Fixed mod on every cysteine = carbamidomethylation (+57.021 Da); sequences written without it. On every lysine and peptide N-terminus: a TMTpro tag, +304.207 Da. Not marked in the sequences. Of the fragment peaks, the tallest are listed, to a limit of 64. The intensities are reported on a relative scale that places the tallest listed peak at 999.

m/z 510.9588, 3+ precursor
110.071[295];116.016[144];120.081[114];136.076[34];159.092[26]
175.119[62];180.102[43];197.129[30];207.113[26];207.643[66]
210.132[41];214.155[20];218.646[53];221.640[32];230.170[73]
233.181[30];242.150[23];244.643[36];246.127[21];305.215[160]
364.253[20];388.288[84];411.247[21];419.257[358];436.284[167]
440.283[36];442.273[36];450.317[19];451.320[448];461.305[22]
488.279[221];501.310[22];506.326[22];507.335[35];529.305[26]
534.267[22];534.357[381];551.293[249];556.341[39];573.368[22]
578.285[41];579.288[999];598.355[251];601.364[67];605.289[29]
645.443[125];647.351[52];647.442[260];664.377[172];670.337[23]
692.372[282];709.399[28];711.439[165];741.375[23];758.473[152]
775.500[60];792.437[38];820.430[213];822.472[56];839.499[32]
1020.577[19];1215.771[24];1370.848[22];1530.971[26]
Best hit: NCIQLM[Oxidation]K, near certain, 99%
PTMs: oxidation on M6
Elemental formula: C53[13C]14H117N13[15N]4O18S2
Precursor mass error: -0.6 ppm
Explained intensity: 62%
Protein's organism: Rattus norvegicus
Neutral mass: 1529.855 Da
Peak identities:
* 214.155 = int(IQ-CO)
* 242.150 = int(IQ)
* 305.215 = intact tag
* 419.257 = b1
* 451.320 = y1
* 534.357 = y2-CH4SO
* 551.293 = a2
* 579.288 = b2
* 598.355 = y2
* 647.442 = y3-CH4SO
* 664.377 = a3
* 692.372 = b3
* 711.439 = y3
* 775.500 = y4-CH4SO
* 792.437 = a4
* 820.430 = b4
* 822.472 = y4-NH3
* 839.499 = y4

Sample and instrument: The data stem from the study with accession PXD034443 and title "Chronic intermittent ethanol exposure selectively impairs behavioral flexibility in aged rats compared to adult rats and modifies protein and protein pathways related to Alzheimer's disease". Sample species: Rattus norvegicus. The protein sample was treated with trypsin for digestion. The instrument in this experiment was Q Exactive HF.